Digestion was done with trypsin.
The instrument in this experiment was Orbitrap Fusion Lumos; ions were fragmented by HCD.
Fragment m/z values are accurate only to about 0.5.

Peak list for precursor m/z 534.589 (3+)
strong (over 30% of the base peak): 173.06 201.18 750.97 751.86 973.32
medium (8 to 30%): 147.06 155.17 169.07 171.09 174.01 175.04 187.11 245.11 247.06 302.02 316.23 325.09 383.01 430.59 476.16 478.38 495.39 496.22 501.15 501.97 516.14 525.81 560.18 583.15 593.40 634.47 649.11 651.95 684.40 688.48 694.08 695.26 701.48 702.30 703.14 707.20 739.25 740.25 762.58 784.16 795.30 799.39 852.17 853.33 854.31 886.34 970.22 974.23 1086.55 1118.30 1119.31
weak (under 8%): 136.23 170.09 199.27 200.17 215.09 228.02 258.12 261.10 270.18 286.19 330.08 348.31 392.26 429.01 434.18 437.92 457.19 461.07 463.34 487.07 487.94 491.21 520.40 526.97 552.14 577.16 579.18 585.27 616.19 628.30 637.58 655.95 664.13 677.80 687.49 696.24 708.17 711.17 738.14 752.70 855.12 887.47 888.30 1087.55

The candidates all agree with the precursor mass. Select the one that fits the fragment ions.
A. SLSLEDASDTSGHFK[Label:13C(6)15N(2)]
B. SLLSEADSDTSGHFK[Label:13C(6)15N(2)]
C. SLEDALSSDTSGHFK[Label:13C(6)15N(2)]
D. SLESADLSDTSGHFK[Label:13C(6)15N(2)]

Answer: C, SLEDALSSDTSGHFK[Label:13C(6)15N(2)].

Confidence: 0.99
Assignments:
155.17  y1
173.06  a2
201.18  b2
302.02  y2 or a3
330.08  b3
478.38  y9-18^2 or y4-18
496.22  y4
516.14  b5
583.15  y5
684.40  y6
701.48  y13^2
799.39  y7
886.34  y8
887.47  y8 M+1
973.32  y9
974.23  y9 M+1
1086.55  y10
1087.55  y10 M+1